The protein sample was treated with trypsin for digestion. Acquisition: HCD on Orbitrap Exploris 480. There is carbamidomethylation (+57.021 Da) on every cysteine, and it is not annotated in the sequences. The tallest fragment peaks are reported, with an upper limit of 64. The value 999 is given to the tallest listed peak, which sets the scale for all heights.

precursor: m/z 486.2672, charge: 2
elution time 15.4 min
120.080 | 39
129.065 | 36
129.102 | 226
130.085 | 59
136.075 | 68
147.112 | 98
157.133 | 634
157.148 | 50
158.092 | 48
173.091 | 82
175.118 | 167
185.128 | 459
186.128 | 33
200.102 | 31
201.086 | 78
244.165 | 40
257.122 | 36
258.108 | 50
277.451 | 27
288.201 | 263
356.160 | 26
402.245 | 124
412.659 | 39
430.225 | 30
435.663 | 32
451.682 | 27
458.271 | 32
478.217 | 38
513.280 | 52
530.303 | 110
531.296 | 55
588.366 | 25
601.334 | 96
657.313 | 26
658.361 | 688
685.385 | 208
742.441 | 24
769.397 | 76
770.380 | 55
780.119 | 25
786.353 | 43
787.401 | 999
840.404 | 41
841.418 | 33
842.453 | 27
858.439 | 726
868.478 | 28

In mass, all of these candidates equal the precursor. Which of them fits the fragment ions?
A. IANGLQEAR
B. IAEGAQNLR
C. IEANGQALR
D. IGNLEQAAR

B, that is, IAEGAQNLR. b and y ions matched in the spectrum: 4 for A, 9 for B, 4 for C and 2 for D.

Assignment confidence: confident, 99%
Assigned peaks:
- 129.07: int(GA)
- 157.13: a2
- 158.09: y1-17
- 173.09: int(AE-28)
- 175.12: y1
- 185.13: b2
- 186.13: b2 iso1
- 200.10: int(AQ)
- 201.09: int(AE)
- 257.12: int(GAQ)
- 258.11: int(AEG)
- 288.20: y2
- 402.25: y3
- 513.28: y4-17
- 530.30: y4
- 601.33: y5
- 658.36: y6
- 769.40: y7-18
- 770.38: y7-17
- 787.40: y7
- 841.42: y8-17
- 858.44: y8